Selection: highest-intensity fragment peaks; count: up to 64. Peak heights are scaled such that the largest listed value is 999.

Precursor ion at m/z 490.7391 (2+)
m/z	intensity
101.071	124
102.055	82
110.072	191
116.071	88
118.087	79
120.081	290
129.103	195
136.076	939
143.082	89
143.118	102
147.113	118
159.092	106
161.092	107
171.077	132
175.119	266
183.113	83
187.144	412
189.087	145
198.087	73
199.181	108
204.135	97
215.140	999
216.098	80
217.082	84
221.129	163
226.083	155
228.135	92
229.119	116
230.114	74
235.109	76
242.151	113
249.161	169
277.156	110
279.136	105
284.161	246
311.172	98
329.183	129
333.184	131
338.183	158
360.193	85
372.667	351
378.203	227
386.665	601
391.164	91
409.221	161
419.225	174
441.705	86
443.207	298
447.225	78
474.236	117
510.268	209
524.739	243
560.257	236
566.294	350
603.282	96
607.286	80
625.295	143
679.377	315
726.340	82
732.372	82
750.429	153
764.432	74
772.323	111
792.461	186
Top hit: QSLYENQV, probability 0.85; else none of these, probability 0.15
Mass error: +2.6 ppm | Intensity explained: 18% | Stretches of unproven order: Q1-S2, Y4-E5, N6-Q7
Fragment ions: 136.08 is immonium Y | 329.18 is b3 | 101.07 is a1 | 474.24 is b4-H2O | 229.12 is y2-NH3 | 311.17 is b3-H2O | 603.28 is b5-H2O | 228.14 is y2-H2O | 360.19 is y3 | 102.06 is immonium E | 216.10 is b2 | 118.09 is y1 | 198.09 is b2-H2O

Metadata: Taxon: Homo sapiens. Sample conditions: strain: HEK-293T; material: cells; genotype: Flag empty vector; treatment: anti-Flag immunoprecipitation; time: 48 h after transfection; extract: Flag M2-agarose pull-down, SDS-PAGE. Proteolysis was carried out with trypsin. Instrument and fragmentation method: Orbitrap Fusion Lumos, HCD.